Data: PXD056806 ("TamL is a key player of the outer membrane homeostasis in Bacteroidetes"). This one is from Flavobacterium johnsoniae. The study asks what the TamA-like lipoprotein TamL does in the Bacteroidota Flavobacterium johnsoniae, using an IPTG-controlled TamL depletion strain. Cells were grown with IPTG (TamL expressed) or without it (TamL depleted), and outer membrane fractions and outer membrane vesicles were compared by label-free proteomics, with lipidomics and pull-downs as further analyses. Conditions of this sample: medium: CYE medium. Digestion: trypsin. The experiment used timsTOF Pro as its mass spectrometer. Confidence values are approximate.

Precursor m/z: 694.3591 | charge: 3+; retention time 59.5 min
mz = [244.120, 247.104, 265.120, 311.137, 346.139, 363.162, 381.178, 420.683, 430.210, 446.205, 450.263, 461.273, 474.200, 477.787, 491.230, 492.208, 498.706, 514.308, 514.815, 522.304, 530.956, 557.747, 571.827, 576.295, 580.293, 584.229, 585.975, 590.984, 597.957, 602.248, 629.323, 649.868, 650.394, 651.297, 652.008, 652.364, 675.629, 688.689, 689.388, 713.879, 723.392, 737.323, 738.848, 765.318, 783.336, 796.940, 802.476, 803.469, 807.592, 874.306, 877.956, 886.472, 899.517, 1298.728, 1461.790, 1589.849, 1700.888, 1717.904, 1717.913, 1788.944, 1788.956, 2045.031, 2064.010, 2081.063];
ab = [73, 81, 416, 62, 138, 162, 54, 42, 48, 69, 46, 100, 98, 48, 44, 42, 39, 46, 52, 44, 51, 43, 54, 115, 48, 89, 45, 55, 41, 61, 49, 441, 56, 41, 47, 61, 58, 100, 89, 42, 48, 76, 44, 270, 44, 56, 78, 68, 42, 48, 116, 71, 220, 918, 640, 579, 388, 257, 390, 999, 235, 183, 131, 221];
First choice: EYAQQYGVDKPLLDSLNK
Estimated probability: 99%
Modifications: none
Elemental formula: C93H145N23O31
Calculated mass: 2080.0477 Da
Precursor mass error: +3.7 ppm
Explained intensity: 70%
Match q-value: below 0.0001
Protein match: Aspartate carbamoyltransferase catalytic subunit (pyrB, A5FB79)
Location: 240-257
Organism: Flavobacterium johnsoniae
Neutral mass: 2080.055 Da
Order taken from the database: E1-Y2, G7-V8, S15-K18
Explained peaks: y16 at 1788.944 | y12 at 1298.728 | y13 at 1461.790 | y14 at 1589.849 | y12++ at 649.868 | a2 at 265.120 | y15 at 1717.913 | y15-NH3 at 1700.888 | b6-H2O at 765.318 | p at 2081.063 | y8 at 899.517 | b3-H2O at 346.139 | y5 at 576.295 | y4 at 461.273 | p-NH3+++ at 688.689 | b4-H2O at 474.200 | y6 at 689.388 | y7 at 802.476 | y16-NH3++ at 886.472 | b5-H2O at 602.248 | y10++ at 571.827 | y9++ 13C at 514.815 | y8++ at 450.263 | y9++ at 514.308 | b6 at 783.336 | b4 at 492.208